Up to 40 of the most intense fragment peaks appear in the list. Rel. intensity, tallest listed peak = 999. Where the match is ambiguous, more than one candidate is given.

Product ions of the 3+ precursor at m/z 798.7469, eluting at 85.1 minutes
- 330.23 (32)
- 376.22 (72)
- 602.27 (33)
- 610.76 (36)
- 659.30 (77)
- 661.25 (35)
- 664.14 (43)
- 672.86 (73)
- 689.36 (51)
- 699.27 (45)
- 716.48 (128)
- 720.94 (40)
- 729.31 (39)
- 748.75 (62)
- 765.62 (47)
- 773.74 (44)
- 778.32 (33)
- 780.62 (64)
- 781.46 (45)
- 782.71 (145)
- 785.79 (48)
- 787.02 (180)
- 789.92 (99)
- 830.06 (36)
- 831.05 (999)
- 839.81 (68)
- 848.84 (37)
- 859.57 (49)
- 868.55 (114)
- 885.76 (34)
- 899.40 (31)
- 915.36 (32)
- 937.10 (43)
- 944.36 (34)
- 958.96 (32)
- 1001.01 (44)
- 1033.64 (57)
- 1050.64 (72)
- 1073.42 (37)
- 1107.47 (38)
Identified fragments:
- b11 2+, 610.76
- y3, 659.30
- b12 2+, 661.25
- y10 2+, 672.86
- y4, 716.48
- y11 2+, 729.31
- b14 2+, 782.71
- b15-H2O 2+, 831.05
- b15 2+, 839.81
- b16 2+, 868.55
- b9, 1050.64
- y7, 1073.42
- b10, 1107.47
Top hit: HMGPLNTWIGLTDQNGPWK[+229.1629], 99%
Modifications: a TMT 6/10/11-plex tag on K19
Calculated mass: 2393.2153 Da
Share of listed intensity explained: 58%
Bonds covered: 8 of 18
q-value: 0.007
Protein's organism: Mus musculus
Order taken from the database: H1-W8, D13-Q14, P17-K19

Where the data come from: The material is from Mus musculus. Sample details: material: liver; strain: Collaborative Cross inbred strains (mixed); mixed: 10 Collaborative Cross mice of both sexes plus pooled reference channel. Peptides were produced with trypsin as the protease. Fragment spectra were generated by CID and measured on Orbitrap Fusion Lumos. Low-resolution MS/MS; allow 0.5 m/z on fragment masses.